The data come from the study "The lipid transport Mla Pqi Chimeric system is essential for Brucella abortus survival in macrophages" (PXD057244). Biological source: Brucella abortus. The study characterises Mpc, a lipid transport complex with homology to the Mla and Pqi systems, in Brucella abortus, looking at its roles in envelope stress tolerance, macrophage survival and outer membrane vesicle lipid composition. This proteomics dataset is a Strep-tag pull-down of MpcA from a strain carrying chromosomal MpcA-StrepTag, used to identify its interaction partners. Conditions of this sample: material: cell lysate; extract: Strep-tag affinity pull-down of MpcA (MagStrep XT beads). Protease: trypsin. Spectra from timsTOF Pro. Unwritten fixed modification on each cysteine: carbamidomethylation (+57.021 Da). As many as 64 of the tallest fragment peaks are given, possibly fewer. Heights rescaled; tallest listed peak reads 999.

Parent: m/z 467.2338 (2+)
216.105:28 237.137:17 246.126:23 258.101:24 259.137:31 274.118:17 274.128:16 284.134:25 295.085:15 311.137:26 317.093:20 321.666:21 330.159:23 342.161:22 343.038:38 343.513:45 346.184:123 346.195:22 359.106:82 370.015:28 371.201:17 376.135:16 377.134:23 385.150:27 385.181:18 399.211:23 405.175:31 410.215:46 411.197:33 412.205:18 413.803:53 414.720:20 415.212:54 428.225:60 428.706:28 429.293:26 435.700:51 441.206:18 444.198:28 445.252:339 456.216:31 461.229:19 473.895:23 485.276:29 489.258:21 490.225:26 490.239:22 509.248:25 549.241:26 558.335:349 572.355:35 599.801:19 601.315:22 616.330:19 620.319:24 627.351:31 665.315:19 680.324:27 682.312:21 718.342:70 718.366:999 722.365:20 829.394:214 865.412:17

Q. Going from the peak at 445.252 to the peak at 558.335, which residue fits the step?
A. gap=113.083; residue=leucine or isoleucine (L/I); residue mass=113.084

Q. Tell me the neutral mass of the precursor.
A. Evaluating 2 × (m/z − 1.00728) gives 932.453 Da.

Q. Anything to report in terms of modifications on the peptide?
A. Nope.

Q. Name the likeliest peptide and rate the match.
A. SQCLVNGR
Match probability: 0.99

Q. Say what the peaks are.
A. y3+ (346.184), b3-NH3+ (359.106), y4-NH3+ (428.225), y4+ (445.252), y5+ (558.335), y6+ (718.366), y7-NH3+ (829.394)

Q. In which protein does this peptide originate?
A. GabD, succinate-semialdehyde dehydrogenase (gabD, Q57BN6), residues 12 to 19.

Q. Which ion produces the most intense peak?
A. For m/z 718.366, the assignment is y6+: the last 6 residues (CLVNGR), charge 1+.

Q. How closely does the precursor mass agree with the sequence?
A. The m/z calculates to 467.2322, so the error is +3.5 ppm.

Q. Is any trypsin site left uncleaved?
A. No missed sites.